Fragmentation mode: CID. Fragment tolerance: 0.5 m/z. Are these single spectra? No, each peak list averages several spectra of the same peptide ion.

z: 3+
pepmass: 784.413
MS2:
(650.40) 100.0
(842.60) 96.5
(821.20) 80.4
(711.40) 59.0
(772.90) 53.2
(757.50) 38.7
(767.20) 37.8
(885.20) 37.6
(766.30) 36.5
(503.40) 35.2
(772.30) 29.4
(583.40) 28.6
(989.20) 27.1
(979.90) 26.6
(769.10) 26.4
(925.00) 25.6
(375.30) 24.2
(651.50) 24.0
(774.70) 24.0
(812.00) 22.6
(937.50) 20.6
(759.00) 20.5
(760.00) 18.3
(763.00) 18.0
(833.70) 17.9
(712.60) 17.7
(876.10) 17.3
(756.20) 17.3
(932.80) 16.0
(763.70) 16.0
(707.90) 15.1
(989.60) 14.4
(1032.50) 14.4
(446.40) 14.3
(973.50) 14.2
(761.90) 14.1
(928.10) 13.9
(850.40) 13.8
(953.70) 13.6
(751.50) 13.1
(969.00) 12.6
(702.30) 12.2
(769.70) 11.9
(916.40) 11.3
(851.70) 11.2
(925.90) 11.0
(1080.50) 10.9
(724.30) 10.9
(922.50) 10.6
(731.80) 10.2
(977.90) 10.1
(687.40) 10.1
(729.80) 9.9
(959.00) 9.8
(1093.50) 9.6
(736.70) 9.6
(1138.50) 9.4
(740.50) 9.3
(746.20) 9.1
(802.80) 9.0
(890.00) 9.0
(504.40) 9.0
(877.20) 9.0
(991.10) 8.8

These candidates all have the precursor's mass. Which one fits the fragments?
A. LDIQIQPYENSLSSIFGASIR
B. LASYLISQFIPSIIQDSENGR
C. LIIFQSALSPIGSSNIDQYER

LDIQIQPYENSLSSIFGASIR, listed as A. How many b and y ions does each candidate match? 12 for A, 3 for B and 4 for C.

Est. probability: 0.99
Peak identities:
m/z 650.40: y6
m/z 842.60: b15-H2O++
m/z 821.20: y15++
m/z 711.40: b6
m/z 885.20: y16++
m/z 503.40: y5
m/z 583.40: b5
m/z 989.20: b18++
m/z 925.00: b16++
m/z 375.30: y3
m/z 937.50: y9
m/z 712.60: b6 iso1
m/z 707.90: b12++
m/z 446.40: y4
m/z 850.40: y8
m/z 953.70: b17++
m/z 751.50: b13++
m/z 851.70: b15++
m/z 504.40: y5 iso1